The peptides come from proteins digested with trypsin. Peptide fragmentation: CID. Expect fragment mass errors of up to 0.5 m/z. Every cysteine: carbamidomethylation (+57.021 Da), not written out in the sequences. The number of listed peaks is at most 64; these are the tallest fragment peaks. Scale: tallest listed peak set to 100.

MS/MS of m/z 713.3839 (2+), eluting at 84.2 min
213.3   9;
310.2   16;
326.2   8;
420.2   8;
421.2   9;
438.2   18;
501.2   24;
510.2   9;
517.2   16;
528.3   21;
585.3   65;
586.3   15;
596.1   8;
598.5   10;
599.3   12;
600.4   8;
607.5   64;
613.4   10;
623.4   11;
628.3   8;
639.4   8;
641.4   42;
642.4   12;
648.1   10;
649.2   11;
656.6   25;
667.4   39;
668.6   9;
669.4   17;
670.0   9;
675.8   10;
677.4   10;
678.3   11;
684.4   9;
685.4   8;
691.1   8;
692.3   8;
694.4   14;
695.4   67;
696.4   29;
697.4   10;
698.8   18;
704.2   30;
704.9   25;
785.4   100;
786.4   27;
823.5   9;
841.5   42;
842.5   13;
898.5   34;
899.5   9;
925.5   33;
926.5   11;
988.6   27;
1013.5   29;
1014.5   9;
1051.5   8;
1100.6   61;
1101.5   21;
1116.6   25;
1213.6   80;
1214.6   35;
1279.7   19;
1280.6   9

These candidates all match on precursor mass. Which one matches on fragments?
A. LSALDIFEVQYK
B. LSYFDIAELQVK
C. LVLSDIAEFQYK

Answer: C

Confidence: high, 99%
Ion assignments: 213.3 b2, 310.2 y2, 326.2 b3, 420.2 y3-H2O, 421.2 y3-NH3, 438.2 y3, 510.2 b5-H2O, 528.3 b5, 585.3 y4, 586.3 y4 13C, 607.5 y10++, 613.4 a6, 623.4 b6-H2O, 641.4 b6, 642.4 b6 13C, 684.4 a7, 694.4 b7-H2O, 704.2 precursor-H2O++, 785.4 y6, 786.4 y6 13C, 823.5 b8-H2O, 841.5 b8, 842.5 b8 13C, 898.5 y7, 899.5 y7 13C, 988.6 b9, 1013.5 y8, 1014.5 y8 13C, 1100.6 y9, 1101.5 y9 13C, 1116.6 b10, 1213.6 y10, 1214.6 y10 13C, 1279.7 b11, 1280.6 b11 13C